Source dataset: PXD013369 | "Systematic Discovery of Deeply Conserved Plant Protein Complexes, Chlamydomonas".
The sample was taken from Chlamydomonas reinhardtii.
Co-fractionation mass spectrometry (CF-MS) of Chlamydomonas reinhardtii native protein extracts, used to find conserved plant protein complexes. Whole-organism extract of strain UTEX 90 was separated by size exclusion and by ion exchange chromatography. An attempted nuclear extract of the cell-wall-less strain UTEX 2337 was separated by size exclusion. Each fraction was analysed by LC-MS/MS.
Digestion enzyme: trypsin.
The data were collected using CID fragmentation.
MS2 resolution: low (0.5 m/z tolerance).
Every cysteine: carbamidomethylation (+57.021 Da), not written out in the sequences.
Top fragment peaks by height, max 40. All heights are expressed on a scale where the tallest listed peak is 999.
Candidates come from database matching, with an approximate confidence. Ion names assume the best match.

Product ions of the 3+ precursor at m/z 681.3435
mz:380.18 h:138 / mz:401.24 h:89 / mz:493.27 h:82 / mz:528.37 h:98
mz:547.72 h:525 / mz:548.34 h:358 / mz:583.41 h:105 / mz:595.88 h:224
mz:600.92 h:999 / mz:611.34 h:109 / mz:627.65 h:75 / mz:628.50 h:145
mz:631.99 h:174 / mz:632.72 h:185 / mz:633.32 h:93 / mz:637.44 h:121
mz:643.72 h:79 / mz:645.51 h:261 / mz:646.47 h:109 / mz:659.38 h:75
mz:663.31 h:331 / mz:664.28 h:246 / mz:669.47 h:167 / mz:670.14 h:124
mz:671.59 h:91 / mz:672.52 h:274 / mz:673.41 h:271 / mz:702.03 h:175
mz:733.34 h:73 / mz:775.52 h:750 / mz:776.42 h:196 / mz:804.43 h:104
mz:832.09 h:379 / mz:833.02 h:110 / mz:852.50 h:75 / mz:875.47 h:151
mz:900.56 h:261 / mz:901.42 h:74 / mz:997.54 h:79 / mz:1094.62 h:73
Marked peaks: y4 at 528.37 | y7(2+) +GSE at 401.24 | y11(2+) at 595.88 | y12(2+) +V at 645.51 | y13(2+) +L at 702.03 | y14(2+) +F at 775.52 | y15(2+) +I at 832.09 | y16(2+) +H at 900.56 | y16(3+) at 600.92 | y17(3+) +E at 643.72 | b3 +LEH at 380.18 | b4 +I at 493.27 | b7 +FLV at 852.50
Candidates, best first:
1) LEHIFLVGGCDGSEPQRK (confidence 0.90)
Monoisotopic mass: 2041.0051 Da
Share of listed intensity explained: 45%
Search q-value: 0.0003
Order not shown by the fragments: G8-D11, G12-E14, P15-K18